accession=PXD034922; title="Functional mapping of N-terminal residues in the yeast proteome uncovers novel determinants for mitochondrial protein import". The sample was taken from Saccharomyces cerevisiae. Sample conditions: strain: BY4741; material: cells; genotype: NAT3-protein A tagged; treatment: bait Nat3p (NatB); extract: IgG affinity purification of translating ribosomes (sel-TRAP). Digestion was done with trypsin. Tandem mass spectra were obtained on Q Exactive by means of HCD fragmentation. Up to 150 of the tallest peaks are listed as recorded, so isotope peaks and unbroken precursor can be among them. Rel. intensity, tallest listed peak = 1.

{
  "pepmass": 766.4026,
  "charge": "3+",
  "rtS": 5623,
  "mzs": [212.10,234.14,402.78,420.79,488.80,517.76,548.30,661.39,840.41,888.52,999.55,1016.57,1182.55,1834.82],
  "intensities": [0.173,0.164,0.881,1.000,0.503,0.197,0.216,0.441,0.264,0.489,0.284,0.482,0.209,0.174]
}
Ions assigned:
- 234.14: y2
- 548.30: y5
- 661.39: y6
- 888.52: y8
- 1016.57: y9
- 212.10: b2
- 840.41: b8
- 1182.55: b11
- 999.55: y9-NH3
Peptide: NPPETTSLINDVQNLLNSISK
Est. probability: 90%
Intensity explained: 50%; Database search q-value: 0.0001; Organism: Saccharomyces cerevisiae; Measured neutral mass: 2296.186 Da; Stretches of unproven order: N1-P2, P3-L8, I9-D11, N14-L15, N17-I19, S20-K21